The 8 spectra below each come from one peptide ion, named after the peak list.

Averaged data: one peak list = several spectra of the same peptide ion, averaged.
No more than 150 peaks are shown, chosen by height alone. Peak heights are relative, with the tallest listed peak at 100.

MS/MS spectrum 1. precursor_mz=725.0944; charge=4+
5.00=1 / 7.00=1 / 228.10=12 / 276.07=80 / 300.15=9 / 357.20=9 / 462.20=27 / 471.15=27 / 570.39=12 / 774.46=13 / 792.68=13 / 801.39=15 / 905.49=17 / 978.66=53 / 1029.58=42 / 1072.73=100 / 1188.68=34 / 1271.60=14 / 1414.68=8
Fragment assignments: 462.20: y4, 801.39: y7 +SHD, 1271.60: y11, 978.66: y19++, 1072.73: y21++ +ST, 1188.68: y23++ +TM, 792.68: y23+++, 276.07: b3 +GFA, 774.46: b23+++
Candidates:
#1 GFAFVTMSTAEEAAAAADKLNSHDVMGR | 90%

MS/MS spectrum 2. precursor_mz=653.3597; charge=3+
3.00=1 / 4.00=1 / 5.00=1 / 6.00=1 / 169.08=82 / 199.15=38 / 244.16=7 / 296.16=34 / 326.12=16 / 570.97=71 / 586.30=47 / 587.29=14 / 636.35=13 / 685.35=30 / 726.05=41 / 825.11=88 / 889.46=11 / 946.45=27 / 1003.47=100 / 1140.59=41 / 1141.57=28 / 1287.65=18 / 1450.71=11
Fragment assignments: 244.16: y5++, 586.30: y6 +V, 685.35: y7 +V, 889.46: y9 +GF, 946.45: y10 +G, 1003.47: y11 +G, 1140.59: y12 +H, 570.97: y12++, 1287.65: y13 +F, 1450.71: y14 +Y, 726.05: y14++, 825.11: y16++ +VV, 326.12: y3-NH3, 587.29: y6 isotope, 1141.57: y12 isotope
Candidates:
#1 IPVVVYFHGGGFVVGSPAR | 99%

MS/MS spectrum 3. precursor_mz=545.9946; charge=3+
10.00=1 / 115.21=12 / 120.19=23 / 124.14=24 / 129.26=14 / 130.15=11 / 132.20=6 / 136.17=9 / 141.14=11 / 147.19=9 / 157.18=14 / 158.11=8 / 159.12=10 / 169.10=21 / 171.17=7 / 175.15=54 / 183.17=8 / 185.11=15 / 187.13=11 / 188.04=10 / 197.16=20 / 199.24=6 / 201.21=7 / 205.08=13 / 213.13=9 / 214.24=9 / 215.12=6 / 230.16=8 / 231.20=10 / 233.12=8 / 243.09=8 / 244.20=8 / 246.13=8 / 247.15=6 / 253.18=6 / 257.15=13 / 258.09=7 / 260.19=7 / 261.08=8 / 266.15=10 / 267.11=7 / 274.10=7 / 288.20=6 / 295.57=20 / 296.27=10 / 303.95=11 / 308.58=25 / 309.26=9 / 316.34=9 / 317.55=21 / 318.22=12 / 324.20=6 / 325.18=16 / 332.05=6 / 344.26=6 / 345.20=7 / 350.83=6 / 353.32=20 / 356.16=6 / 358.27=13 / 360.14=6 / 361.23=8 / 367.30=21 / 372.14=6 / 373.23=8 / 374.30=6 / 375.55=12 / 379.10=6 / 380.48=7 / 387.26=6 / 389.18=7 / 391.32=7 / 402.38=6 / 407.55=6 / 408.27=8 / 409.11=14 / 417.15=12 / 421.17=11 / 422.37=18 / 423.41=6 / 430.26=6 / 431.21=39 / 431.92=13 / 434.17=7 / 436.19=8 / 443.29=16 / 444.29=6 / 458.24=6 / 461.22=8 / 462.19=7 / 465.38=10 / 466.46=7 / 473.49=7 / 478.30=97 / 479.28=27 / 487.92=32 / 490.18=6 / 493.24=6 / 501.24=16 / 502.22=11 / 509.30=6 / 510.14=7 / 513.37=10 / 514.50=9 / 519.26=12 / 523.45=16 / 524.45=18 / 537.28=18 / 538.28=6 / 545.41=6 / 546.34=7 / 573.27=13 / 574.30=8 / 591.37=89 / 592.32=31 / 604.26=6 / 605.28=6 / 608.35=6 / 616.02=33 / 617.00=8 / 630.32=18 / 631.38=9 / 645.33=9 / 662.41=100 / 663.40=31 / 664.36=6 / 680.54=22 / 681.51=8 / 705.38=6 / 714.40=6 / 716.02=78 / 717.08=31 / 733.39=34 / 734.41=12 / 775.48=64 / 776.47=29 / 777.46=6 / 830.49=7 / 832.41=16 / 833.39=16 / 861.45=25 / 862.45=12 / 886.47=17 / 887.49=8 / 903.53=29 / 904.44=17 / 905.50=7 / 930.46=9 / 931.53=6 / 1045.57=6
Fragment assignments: 175.15: y1 +R, 274.10: y2 +V, 421.17: y3 +F, 478.30: y4 +G, 591.37: y5 +L, 662.41: y6 +A, 775.48: y7 +L, 903.53: y8 +Q, 266.15: b2 +KH, 436.19: b4 +GL, 537.28: b5 +T, 733.39: b7 +PV, 367.30: b7++, 861.45: b8 +Q, 431.21: b8++, 487.92: b9++ +L, 1045.57: b10 +A, 523.45: b10++, 608.35: b12++ +LG, 257.15: y2-NH3, 461.22: y4-NH3, 645.33: y6-NH3, 519.26: b5-H2O, 422.37: b8-H2O++, 120.19: immonium F, 479.28: y4 isotope, 538.28: b5 isotope, 592.32: y5 isotope, 663.40: y6 isotope, 734.41: b7 isotope, 776.47: y7 isotope, 862.45: b8 isotope, 904.44: y8 isotope
Candidates:
#1 KHGLTPVQLALGFVR | 99%

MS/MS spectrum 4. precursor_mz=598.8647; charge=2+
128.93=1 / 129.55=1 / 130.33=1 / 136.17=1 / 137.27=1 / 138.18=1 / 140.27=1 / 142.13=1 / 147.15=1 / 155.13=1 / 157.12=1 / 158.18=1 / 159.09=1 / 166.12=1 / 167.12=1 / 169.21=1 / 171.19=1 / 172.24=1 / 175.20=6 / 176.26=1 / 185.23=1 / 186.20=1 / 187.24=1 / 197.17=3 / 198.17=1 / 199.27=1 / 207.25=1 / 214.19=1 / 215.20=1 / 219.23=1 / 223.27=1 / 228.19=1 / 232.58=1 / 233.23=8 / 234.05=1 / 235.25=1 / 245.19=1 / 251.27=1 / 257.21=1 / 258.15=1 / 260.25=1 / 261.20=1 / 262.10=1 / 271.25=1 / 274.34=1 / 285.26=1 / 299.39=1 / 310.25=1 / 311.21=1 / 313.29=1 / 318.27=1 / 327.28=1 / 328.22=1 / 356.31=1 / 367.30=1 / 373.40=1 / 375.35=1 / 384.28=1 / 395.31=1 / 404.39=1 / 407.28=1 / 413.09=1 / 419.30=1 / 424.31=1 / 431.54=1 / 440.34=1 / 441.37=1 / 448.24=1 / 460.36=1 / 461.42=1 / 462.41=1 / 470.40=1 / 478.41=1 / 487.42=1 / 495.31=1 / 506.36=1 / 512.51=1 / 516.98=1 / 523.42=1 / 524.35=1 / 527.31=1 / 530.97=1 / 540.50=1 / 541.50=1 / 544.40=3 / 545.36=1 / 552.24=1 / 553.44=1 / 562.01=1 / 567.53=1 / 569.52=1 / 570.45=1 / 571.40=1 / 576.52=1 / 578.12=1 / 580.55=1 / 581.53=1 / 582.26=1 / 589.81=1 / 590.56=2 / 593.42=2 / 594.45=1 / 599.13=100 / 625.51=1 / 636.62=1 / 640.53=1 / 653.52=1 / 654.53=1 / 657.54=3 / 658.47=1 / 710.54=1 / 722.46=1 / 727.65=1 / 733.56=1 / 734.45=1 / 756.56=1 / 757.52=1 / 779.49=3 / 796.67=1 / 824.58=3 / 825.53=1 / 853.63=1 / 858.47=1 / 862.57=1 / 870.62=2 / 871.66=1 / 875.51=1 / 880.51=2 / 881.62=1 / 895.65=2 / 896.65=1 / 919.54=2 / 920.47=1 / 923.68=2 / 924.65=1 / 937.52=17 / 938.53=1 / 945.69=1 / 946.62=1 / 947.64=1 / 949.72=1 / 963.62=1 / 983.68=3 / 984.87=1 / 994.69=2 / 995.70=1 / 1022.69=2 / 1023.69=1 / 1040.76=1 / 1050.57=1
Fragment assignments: 175.20: y1 +R, 274.34: y2 +V, 373.40: y3 +V, 487.42: y4 +N, 544.40: y5 +G, 657.54: y6 +L, 756.56: y7 +V, 870.62: y8 +N, 983.68: y9 +L, 214.19: b2 +GR, 327.28: b3 +L, 441.37: b4 +N, 653.52: b6 +VL, 710.54: b7 +G, 824.58: b8 +N, 923.68: b9 +V, 1022.69: b10 +V, 158.18: y1-NH3, 257.21: y2-NH3, 197.17: b2-NH3, 310.25: b3-NH3, 424.31: b4-NH3, 523.42: b5-NH3, 895.65: a9, 994.69: a10, 545.36: y5 isotope, 654.53: b6 isotope, 658.47: y6 isotope, 757.52: y7 isotope, 825.53: b8 isotope, 871.66: y8 isotope, 924.65: b9 isotope, 984.87: y9 isotope, 1023.69: b10 isotope
Candidates:
#1 GRLNVLGNVVR | 99%

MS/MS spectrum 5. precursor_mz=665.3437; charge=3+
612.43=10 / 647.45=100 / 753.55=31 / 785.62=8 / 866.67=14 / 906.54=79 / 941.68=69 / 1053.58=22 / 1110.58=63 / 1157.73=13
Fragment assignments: 647.45: y5, 906.54: y7 +C(+57.02)V, 1053.58: y8 +F, 1110.58: y9 +G, 612.43: y10++ +L, 941.68: b9, 753.55: b7-H2O, 866.67: b8-H2O
Candidates:
#1 HPNIVPLLGFC(+57.02)VVEDER | 90%

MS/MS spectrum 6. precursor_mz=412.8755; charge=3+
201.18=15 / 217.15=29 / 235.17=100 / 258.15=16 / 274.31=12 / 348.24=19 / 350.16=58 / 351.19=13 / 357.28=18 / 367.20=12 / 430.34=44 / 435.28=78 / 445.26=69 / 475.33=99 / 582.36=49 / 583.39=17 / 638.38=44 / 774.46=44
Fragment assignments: 774.46: y6, 367.20: y9+++ +PDL, 235.17: b2 +HP, 350.16: b3 +D, 201.18: b5+++ +LH, 258.15: y2-H2O, 217.15: b2-H2O, 445.26: b4-H2O, 351.19: b3 isotope
Candidates:
#1 HPDLHYPTTR | 90%

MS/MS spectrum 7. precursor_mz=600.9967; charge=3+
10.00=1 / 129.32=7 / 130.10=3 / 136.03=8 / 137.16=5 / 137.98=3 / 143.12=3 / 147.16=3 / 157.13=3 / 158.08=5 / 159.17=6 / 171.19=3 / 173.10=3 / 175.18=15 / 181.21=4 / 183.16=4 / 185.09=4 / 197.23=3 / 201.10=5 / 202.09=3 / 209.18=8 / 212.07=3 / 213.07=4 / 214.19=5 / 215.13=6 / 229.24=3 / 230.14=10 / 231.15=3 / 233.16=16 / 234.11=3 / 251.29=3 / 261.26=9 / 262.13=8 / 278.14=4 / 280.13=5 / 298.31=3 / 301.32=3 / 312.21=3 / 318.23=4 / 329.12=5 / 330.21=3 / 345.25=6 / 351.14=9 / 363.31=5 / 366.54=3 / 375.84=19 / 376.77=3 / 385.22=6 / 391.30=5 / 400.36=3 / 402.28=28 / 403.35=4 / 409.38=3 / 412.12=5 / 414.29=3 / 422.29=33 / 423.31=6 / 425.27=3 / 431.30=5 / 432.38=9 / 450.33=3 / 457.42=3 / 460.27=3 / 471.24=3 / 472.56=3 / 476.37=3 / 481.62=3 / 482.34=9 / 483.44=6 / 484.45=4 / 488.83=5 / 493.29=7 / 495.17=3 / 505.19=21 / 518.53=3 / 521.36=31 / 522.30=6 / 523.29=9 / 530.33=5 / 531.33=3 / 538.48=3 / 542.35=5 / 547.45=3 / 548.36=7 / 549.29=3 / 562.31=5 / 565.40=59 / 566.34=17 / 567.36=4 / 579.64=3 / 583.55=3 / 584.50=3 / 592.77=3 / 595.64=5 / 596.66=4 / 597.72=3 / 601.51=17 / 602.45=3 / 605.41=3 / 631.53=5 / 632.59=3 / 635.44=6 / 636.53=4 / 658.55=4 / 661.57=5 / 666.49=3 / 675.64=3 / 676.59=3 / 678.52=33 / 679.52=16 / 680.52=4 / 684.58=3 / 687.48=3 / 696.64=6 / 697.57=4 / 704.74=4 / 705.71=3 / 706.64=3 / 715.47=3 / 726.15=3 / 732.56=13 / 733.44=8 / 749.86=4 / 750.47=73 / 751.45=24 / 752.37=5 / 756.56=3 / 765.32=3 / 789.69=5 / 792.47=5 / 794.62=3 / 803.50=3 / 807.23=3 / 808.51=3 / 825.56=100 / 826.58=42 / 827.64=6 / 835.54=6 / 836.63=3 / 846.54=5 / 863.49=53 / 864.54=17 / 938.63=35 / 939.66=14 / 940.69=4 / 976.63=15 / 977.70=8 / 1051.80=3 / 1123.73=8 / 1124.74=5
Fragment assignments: 175.18: y1 +R, 345.25: y3 +GL, 402.28: y4 +G, 565.40: y5 +Y, 678.52: y6 +I, 825.56: y7 +F, 938.63: y8 +I, 1051.80: y9 +L, 209.18: b2 +HA, 280.13: b3 +A, 351.14: b4 +A, 422.29: b5 +A, 521.36: b6 +V, 261.26: b6++, 635.44: b7 +N, 750.47: b8 +D, 375.84: b8++, 863.49: b9 +L, 432.38: b9++, 976.63: b10 +I, 1123.73: b11 +F, 181.21: a2, 136.03: immonium Y, 403.35: y4 isotope, 522.30: b6 isotope, 566.34: y5 isotope, 679.52: y6 isotope, 751.45: b8 isotope, 826.58: y7 isotope, 864.54: b9 isotope, 939.66: y8 isotope, 977.70: b10 isotope, 1124.74: b11 isotope
Candidates:
#1 HAAAAVNDLIFIYGGLR | 99%

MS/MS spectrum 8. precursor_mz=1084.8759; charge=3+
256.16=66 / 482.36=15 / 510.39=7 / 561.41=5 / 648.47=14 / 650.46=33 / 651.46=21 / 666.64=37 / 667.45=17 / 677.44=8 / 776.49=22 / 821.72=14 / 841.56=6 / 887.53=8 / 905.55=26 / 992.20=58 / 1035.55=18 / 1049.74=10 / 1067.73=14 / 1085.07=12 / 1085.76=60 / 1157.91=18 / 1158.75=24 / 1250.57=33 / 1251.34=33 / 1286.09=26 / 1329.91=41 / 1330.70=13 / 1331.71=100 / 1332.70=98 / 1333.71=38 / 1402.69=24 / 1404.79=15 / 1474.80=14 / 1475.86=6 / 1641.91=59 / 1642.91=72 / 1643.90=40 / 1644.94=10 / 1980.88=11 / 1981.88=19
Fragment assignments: 776.49: y8, 905.55: y9 +E, 1331.71: y13, 666.64: y13++, 1402.69: y14 +A, 1641.91: y17 +PAA, 821.72: y17++, 1157.91: y23++, 1250.57: y25++ +GQ, 1286.09: y26++ +A, 256.16: b3 +GVV, 482.36: b5 +LL, 887.53: y9-H2O, 1332.70: y13 isotope, 1642.91: y17 isotope
Candidates:
#1 GVVLLNSAGQFADPNKPAAAPAEEEEGGSALSR | 90%

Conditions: The sample originates from Zea mays. The fragmentation method was HCD. Fragment masses are of low resolution, good to about 0.5 m/z.